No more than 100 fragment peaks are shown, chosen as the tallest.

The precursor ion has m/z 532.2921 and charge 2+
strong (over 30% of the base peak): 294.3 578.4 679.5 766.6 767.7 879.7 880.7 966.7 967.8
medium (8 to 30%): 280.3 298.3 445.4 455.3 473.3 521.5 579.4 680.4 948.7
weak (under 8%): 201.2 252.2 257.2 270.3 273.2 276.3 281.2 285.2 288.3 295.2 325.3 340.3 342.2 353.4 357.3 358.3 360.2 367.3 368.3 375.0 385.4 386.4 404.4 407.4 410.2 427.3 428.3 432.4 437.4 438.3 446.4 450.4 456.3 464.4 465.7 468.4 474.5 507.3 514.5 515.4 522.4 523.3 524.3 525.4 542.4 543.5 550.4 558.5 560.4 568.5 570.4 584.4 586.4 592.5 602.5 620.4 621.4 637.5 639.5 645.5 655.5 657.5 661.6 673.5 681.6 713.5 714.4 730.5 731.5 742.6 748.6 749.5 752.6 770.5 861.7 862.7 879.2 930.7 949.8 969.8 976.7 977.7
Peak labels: y2 +FK (294.3); y3 +I (407.4); y4 +G (464.4); y5 +G (521.5); y6 +G (578.4); y7 +T (679.5); y8 +S (766.6); y9 +L (879.7); y10 +S (966.7); b3 +PSL (298.3); b4 +S (385.4); b8 (657.5); b9 +I (770.5); y2-H2O (276.3); y8-H2O (748.6); y10-H2O (948.7); b3-H2O (280.3); b4-H2O (367.3); b5-H2O (468.4); b8-H2O (639.5); b9-H2O (752.6); y5 isotope (522.4); y6 isotope (579.4); y7 isotope (680.4); y8 isotope (767.7); y9 isotope (880.7); y10-H2O isotope (949.8); y10 isotope (967.8)
Leading candidate: PSLSTGGGIFK (firm)
PTMs: none
Chemical formula: C48H78N12O15
Error: -1.2 ppm
Cleavages seen: 9 of 10
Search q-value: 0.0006

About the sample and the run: Sample species: Arabidopsis thaliana. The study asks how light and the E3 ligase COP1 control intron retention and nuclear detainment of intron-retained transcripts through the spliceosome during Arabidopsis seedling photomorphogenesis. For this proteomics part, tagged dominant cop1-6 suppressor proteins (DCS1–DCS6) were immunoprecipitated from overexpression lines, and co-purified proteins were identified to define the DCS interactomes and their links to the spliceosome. The proteins were cleaved with trypsin. Note that the data were acquired on Orbitrap Fusion with HCD fragmentation. Fragment masses are of low resolution, good to about 0.5 m/z.